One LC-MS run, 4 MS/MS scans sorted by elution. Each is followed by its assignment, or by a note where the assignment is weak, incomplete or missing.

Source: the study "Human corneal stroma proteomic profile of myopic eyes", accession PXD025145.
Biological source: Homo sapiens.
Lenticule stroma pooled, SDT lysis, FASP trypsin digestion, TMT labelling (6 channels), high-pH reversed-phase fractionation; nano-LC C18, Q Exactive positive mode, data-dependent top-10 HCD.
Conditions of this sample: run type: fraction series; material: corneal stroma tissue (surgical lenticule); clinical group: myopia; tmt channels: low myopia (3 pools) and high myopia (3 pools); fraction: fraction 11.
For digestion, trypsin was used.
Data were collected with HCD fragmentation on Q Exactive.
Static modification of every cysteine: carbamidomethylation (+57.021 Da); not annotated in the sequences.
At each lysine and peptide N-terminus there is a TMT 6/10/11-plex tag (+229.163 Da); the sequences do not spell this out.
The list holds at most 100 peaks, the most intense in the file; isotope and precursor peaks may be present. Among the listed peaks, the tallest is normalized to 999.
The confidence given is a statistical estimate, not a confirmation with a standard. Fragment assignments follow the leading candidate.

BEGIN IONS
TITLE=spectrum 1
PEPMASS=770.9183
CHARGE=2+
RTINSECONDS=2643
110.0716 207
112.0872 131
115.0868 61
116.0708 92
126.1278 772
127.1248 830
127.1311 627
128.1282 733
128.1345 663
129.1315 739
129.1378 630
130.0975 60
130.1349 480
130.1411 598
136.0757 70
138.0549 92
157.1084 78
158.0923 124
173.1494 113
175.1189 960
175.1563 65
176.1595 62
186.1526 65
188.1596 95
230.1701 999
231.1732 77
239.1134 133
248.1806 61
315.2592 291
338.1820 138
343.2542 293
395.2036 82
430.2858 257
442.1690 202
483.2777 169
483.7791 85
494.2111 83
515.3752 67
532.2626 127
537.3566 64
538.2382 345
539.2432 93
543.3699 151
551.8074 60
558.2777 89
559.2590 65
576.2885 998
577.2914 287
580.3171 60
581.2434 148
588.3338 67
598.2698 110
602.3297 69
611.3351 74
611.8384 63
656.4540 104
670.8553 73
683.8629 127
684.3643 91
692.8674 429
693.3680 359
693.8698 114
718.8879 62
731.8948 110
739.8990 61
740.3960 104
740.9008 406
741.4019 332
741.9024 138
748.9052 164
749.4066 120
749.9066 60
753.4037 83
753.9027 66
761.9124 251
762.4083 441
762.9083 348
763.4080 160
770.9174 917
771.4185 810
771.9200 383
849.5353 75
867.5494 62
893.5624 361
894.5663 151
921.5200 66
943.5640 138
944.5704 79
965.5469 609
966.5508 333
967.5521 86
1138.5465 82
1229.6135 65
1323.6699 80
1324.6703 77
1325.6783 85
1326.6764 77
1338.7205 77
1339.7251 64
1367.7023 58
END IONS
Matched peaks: 175.1189 [y1] | 338.1820 [y2] | 576.2885 [y4] | 343.2542 [b1] | 430.2858 [b2] | 543.3699 [b3] | 656.4540 [b4] | 965.5469 [b7] | 551.8074 [b8(2+)] | 602.3297 [b9(2+)] | 683.8629 [b10(2+)] | 157.1084 [y1-H2O] | 158.0923 [y1-NH3] | 558.2777 [y4-H2O] | 559.2590 [y4-NH3] | 315.2592 [a1] | 515.3752 [a3] | 761.9124 [precursor-H2O(2+)] | 762.4083 [precursor-NH3(2+)] | 770.9174 [precursor(2+)] | 239.1134 [internal-HT] | 110.0716 [imm(H)] | 112.0872 [imm(R-NH3)] | 136.0757 [imm(Y)] | 230.1701 [tag ion] | 126.1278 [reporter] | 127.1248 [reporter] | 127.1311 [reporter] | 128.1282 [reporter] | 128.1345 [reporter] | 129.1315 [reporter] | 129.1378 [reporter] | 130.1349 [reporter] | 130.1411 [reporter] | 231.1732 [tag ion iso1] | 577.2914 [y4 iso1] | 684.3643 [b10(2+) iso1] | 762.9083 [precursor-NH3(2+) iso1] | 763.4080 [precursor-NH3(2+) iso2] | 771.4185 [precursor(2+) iso1] | 771.9200 [precursor(2+) iso2] | 966.5508 [b7 iso1] | 967.5521 [b7 iso2]
Best match: LSIIATDHTYR, carrying a sodium ion in place of a proton (+21.982 Da) at an undetermined site
Confidence in the match: highly likely

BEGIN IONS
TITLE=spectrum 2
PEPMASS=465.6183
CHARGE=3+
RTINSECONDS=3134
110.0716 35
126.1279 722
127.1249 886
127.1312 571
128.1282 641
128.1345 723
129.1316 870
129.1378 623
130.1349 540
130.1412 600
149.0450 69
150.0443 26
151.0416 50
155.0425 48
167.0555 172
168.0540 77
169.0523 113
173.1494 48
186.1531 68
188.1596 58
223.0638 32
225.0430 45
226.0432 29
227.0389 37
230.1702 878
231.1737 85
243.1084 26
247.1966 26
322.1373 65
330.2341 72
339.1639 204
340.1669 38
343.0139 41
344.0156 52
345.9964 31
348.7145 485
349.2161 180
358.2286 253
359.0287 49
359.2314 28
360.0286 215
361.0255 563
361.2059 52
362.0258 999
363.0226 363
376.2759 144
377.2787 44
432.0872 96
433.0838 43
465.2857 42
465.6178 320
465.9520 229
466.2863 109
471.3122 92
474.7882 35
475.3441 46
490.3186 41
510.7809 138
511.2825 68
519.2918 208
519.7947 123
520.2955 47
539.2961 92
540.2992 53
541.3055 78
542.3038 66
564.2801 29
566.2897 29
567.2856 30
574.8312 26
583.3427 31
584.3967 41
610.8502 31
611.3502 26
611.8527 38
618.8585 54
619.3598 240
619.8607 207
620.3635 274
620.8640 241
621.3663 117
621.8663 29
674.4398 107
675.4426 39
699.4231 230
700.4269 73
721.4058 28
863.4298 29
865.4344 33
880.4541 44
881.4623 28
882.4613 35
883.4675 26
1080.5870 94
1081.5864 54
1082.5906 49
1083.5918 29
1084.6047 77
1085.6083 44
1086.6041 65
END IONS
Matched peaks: nothing assigned
Best match: no peptide assigned

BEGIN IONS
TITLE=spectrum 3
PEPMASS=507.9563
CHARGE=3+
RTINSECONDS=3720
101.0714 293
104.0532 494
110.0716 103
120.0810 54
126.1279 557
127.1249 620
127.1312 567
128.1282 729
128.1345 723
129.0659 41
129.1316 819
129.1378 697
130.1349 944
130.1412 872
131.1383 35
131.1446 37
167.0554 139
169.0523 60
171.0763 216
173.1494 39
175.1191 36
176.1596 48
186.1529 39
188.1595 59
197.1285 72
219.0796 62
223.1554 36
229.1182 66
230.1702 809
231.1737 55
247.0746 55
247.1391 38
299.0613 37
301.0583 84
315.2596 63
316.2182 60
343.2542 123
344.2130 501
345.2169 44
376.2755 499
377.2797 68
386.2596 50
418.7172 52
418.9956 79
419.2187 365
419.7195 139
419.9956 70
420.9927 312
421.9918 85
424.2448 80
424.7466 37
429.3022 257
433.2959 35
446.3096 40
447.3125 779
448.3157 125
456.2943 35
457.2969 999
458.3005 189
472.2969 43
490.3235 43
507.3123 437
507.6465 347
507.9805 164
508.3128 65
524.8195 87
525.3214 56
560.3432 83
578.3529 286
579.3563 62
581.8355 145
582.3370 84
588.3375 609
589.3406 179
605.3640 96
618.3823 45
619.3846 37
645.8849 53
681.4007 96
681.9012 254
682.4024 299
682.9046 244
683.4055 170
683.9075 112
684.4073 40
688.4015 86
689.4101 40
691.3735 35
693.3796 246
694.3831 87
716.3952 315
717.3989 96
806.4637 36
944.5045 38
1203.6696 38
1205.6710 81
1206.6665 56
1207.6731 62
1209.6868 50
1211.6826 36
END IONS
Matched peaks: 376.2755 [y1] | 447.3125 [y2] | 578.3529 [y3] | 693.3796 [y4] | 806.4637 [y5] | 344.2130 [b1] | 457.2969 [b2] | 588.3375 [b3] | 716.3952 [b4] | 944.5045 [b6] | 316.2182 [a1] | 429.3022 [a2] | 560.3432 [a3] | 688.4015 [a4] | 219.0796 [internal-N(+0.98)M-CO] | 229.1182 [internal-LN(+0.98)] | 247.0746 [internal-N(+0.98)M] | 101.0714 [imm(Q)] | 104.0532 [imm(M)] | 230.1702 [tag ion] | 126.1279 [reporter] | 127.1249 [reporter] | 127.1312 [reporter] | 128.1282 [reporter] | 128.1345 [reporter] | 129.1316 [reporter] | 129.1378 [reporter] | 130.1349 [reporter] | 130.1412 [reporter] | 131.1383 [reporter] | 131.1446 [reporter] | 231.1737 [tag ion iso1] | 345.2169 [b1 iso1] | 377.2797 [y1 iso1] | 448.3157 [y2 iso1] | 458.3005 [b2 iso1] | 579.3563 [y3 iso1] | 589.3406 [b3 iso1] | 689.4101 [a4 iso1] | 694.3831 [y4 iso1] | 717.3989 [b4 iso1]
Best match: NLMQLN(+0.98)MAK
Confidence in the match: almost certain

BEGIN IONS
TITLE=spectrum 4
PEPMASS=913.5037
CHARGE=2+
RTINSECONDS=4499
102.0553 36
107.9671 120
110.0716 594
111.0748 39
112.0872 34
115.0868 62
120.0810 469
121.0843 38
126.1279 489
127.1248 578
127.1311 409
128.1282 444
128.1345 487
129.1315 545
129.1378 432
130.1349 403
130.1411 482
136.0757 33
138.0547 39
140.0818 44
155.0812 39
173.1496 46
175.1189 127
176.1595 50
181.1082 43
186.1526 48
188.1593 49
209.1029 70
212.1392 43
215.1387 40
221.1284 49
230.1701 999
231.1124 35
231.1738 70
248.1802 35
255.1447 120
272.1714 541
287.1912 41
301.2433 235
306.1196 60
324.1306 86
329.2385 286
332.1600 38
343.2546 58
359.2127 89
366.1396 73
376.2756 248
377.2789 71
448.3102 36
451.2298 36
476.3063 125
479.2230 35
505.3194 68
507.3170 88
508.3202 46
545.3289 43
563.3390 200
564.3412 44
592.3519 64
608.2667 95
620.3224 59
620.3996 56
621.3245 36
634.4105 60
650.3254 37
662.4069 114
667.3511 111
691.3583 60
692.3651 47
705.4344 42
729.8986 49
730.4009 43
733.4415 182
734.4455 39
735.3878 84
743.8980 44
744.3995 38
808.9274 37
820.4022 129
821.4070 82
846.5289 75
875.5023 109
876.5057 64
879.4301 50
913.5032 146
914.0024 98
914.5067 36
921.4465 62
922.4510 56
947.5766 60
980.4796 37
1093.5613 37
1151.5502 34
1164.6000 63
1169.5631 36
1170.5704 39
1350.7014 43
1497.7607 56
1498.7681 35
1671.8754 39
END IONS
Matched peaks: 175.1189 [y1] | 272.1714 [y2] | 667.3511 [y5] | 879.4301 [y7] | 980.4796 [y8] | 1093.5613 [y9] | 1164.6000 [y10] | 1350.7014 [y12] | 1497.7607 [y13] | 329.2385 [b1] | 476.3063 [b2] | 563.3390 [b3] | 662.4069 [b4] | 733.4415 [b5] | 846.5289 [b6] | 947.5766 [b7] | 255.1447 [y2-NH3] | 650.3254 [y5-NH3] | 545.3289 [b3-H2O] | 301.2433 [a1] | 448.3102 [a2] | 634.4105 [a4] | 913.5032 [precursor(2+)] | 215.1387 [internal-IT] | 366.1396 [internal-PDH(+15.99)] | 479.2230 [internal-PDH(+15.99)L] | 608.2667 [internal-PDH(+15.99)LE] | 102.0553 [imm(E)] | 110.0716 [imm(H)] | 112.0872 [imm(R-NH3)] | 120.0810 [imm(F)] | 230.1701 [tag ion] | 126.1279 [reporter] | 127.1248 [reporter] | 127.1311 [reporter] | 128.1282 [reporter] | 128.1345 [reporter] | 129.1315 [reporter] | 129.1378 [reporter] | 130.1349 [reporter] | 130.1411 [reporter] | 111.0748 [imm(H) iso1] | 121.0843 [imm(F) iso1] | 231.1738 [tag ion iso1] | 564.3412 [b3 iso1] | 734.4455 [b5 iso1] | 914.0024 [precursor(2+) iso1] | 914.5067 [precursor(2+) iso2] | 1498.7681 [y13 iso1]
Best match: VFSVAITPDH(+15.99)LEPR
Confidence in the match: more likely than not